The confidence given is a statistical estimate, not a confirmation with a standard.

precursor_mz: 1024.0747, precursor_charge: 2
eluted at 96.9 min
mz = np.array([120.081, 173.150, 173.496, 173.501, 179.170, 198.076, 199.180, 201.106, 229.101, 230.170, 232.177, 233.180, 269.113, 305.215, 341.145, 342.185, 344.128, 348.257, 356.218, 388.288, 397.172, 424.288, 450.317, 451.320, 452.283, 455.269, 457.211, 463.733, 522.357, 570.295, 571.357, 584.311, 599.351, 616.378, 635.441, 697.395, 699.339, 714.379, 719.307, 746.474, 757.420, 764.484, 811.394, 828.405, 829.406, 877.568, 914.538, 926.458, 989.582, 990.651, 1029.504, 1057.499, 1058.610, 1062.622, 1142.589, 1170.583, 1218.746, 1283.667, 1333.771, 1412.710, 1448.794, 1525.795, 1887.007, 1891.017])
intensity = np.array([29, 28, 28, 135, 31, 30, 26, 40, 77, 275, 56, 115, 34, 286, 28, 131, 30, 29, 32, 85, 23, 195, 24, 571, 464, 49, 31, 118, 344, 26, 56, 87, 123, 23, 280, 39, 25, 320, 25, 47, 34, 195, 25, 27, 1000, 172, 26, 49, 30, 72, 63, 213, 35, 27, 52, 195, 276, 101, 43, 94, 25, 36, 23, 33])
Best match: [TMTpro]-FFDDPMLLELAK[TMTpro], probability 99%
Mods: a TMTpro tag on the N-terminus and a TMTpro tag on K12
Formula: C84[13C]14H153N15[15N]4O25S
Share of listed intensity explained: 81%
Protein's organism: Rattus norvegicus
Annotation: 120.081 -> immonium F, 201.106 -> PM-CO internal, 229.101 -> PM internal, 305.215 -> tag ion, 342.185 -> PML internal, 344.128 -> DPM internal, 356.218 -> LLE internal, 424.288 -> a1, 451.320 -> y1, 452.283 -> b1, 455.269 -> PMLL internal, 457.211 -> DPML internal, 522.357 -> y2, 571.357 -> a2, 584.311 -> PMLLE internal, 599.351 -> b2, 635.441 -> y3, 697.395 -> PMLLEL internal, 714.379 -> b3, 746.474 -> y4-H2O, 764.484 -> y4, 811.394 -> b4-H2O, 829.406 -> b4, 877.568 -> y5, 926.458 -> b5, 990.651 -> y6, 1029.504 -> a6, 1057.499 -> b6, 1142.589 -> a7, 1170.583 -> b7, 1218.746 -> y8, 1283.667 -> b8, 1333.771 -> y9, 1412.710 -> b9, 1448.794 -> y10, 1525.795 -> b10

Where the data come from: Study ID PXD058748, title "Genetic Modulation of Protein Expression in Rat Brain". The sample material stems from Rattus norvegicus. Sample details: material: whole brain. The peptides come from proteins digested with trypsin. The measurements used Orbitrap Fusion as the mass spectrometer and HCD for fragmentation.